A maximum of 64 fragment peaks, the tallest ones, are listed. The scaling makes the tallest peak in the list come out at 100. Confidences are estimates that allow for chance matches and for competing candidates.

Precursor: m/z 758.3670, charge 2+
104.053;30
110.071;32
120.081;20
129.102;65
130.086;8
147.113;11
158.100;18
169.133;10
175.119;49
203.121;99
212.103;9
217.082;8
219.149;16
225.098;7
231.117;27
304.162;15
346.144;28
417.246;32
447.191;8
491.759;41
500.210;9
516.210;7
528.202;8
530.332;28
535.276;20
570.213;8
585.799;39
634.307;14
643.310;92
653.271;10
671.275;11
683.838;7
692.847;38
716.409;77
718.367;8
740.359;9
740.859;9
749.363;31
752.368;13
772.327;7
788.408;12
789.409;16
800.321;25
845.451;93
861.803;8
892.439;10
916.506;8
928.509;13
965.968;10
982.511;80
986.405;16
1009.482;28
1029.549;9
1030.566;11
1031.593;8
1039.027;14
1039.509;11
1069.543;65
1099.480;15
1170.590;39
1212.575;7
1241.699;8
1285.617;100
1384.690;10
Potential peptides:
  MVDTSHEWIIER | very high
PTMs: none | Elemental formula: C66H102N18O21S | Intensity explained: 76% | Backbone bonds with an ion: 11 of 11 | Protein match: Beta-ketoacyl-[acyl-carrier-protein] synthase III (fabH, B2UPJ0) | Location: 36-47 | Taxon: Akkermansia muciniphila | Observed mass: 1514.719 Da
Peak labels:
* 104.05 = M immonium
* 110.07 = H immonium
* 175.12 = y1
* 203.12 = a2
* 217.08 = internal-DT
* 225.10 = internal-SH
* 231.12 = b2
* 304.16 = y2
* 346.14 = b3
* 417.25 = y3
* 447.19 = b4
* 491.76 = y7^2
* 516.21 = b5-H2O
* 530.33 = y4
* 535.28 = y8^2
* 585.80 = y9^2
* 634.31 = y10-H2O^2
* 643.31 = y10^2
* 653.27 = b6-H2O
* 671.28 = b6
* 683.84 = y11-H2O^2
* 692.85 = y11^2
* 716.41 = y5
* 749.36 = p-H2O^2
* 772.33 = a7
* 800.32 = b7
* 845.45 = y6
* 982.51 = y7
* 986.41 = b8
* 1069.54 = y8
* 1099.48 = b9
* 1170.59 = y9
* 1212.58 = b10
* 1285.62 = y10
* 1384.69 = y11

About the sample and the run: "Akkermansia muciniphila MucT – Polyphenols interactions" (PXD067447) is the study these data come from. The specimen is from Akkermansia muciniphila ATCC BAA-835. Experimental condition: strain: MucT (ATCC BAA-835); material: cells; medium: basal medium; treatment: vehicle control; time: 21 h. Digested with trypsin. Spectra were recorded on Orbitrap Exploris 480 using HCD fragmentation.